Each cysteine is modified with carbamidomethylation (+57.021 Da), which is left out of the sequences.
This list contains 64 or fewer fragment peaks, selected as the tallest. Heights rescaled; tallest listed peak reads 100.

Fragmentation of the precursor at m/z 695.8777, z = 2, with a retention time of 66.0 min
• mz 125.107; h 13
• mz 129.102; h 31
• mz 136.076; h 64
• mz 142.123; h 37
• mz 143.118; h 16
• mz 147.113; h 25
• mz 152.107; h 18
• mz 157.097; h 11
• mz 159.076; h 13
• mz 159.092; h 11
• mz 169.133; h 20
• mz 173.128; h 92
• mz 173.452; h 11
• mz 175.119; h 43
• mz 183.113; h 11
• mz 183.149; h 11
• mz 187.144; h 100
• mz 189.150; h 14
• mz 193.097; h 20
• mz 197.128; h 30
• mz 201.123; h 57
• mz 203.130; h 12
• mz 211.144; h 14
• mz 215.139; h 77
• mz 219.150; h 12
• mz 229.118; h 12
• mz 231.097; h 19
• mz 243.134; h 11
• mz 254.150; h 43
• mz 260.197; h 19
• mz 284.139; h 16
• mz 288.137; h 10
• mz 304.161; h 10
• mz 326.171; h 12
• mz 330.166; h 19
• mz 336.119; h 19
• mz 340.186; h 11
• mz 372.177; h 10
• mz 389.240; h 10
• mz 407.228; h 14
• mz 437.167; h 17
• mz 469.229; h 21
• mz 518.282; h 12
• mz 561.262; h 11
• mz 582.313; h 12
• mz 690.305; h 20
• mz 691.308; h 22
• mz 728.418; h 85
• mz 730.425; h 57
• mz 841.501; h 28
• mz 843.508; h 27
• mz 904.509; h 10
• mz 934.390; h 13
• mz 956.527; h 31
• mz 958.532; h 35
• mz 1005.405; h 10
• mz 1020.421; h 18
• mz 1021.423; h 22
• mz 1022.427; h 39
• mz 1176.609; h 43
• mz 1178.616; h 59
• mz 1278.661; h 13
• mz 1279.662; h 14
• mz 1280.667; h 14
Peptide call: LTGYDLPLEELK
ID confidence: confident, 99%
Lower-ranked matches: none close
Theoretical neutral mass: 1389.7391 Da; Error: +1.2 ppm; Explained intensity: 43%; Bond coverage: 8 of 11; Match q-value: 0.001; Protein match: Transketolase 2 (tktB, P33570); Position in protein: 76-87; Species: Escherichia coli; Peptide ends: one end was not made by the enzyme
Peak identities: 129.102: y1-H2O; 136.076: immonium Y; 147.113: y1; 187.144: a2; 197.128: b2-H2O; 215.139: b2; 254.150: b3-H2O; 260.197: y2; 326.171: internal DLP; 336.119: internal GYD; 340.186: internal PLE; 372.177: internal LEE; 389.240: y3; 437.167: internal TGYD; 469.229: internal PLEE; 518.282: y4; 582.313: internal PLEEL; 728.418: y6; 841.501: y7; 956.527: y8; 1176.609: y10

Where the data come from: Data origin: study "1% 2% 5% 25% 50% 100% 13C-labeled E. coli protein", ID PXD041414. Sample species: Escherichia coli. The sample: material: cells; medium: M9 minimal medium with glucose; extract: TCA-acetone protein extract, FASP tryptic digest; treatment: 13C-glucose labelling; dose: 5% 13C atom abundance. Digestion enzyme: trypsin. Tandem mass spectra were obtained on Orbitrap Fusion by means of HCD fragmentation.